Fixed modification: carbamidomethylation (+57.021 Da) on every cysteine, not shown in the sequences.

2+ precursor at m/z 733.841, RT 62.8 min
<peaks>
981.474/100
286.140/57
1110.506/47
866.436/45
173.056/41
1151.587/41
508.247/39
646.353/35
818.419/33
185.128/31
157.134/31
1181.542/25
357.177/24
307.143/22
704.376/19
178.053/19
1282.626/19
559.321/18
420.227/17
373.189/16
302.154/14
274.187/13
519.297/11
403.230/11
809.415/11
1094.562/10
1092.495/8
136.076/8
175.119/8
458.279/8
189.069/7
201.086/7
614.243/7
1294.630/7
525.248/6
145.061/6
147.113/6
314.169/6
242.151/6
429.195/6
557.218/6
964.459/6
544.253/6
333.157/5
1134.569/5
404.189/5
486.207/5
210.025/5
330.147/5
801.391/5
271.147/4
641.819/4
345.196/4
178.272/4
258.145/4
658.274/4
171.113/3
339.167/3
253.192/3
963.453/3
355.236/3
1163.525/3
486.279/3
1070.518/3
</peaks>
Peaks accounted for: 175.12 y1+ | 274.19 y2+ | 403.23 y3+ | 559.32 y5+ | 646.35 y6+ | 809.42 y7+ | 866.44 y8+ | 1110.51 y10+ | 1181.54 y11+ | 1294.63 y12+ | 173.06 b1+ | 286.14 b2+ | 357.18 b3+ | 658.27 b6+ | 963.45 y9-H2O+ | 1092.50 y10-H2O+ | 1163.53 y11-H2O+ | 339.17 b3-H2O+ | 145.06 a1+ | 258.15 a2+ | 157.13 internal LA-CO | 185.13 internal LA | 201.09 internal AE | 314.17 internal LAE | 429.20 internal LAED | 136.08 imm. Y
Proposed peptide: [+43.0058]-ELAEDGYSGVEVR
Probability: 0.90
Next best: none
Modified residues: carbamylation on the N-terminus
Explained intensity: 49%
Bonds covered: 10 of 12
From protein: Small ribosomal subunit protein uS3 (Rps3, P62908)
Observed mass: 1465.667 Da
Residues whose order the peaks leave open: E4-D5, G9-V10

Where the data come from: The sample originates from Mus musculus. 80S monosomes isolated; proteins extracted in urea buffer, trypsin digested, desalted on tC18 Sep-Pak; nanoLC (Easy-nLC 1200, PepMap C18 trap and 25 cm analytical column) coupled to Orbitrap Fusion Lumos. Experimental condition: material: liver; time: adult; extract: 80S ribosome (monosome) proteins. Digestion was done with trypsin. The measurements used Orbitrap Fusion Lumos as the mass spectrometer and HCD for fragmentation.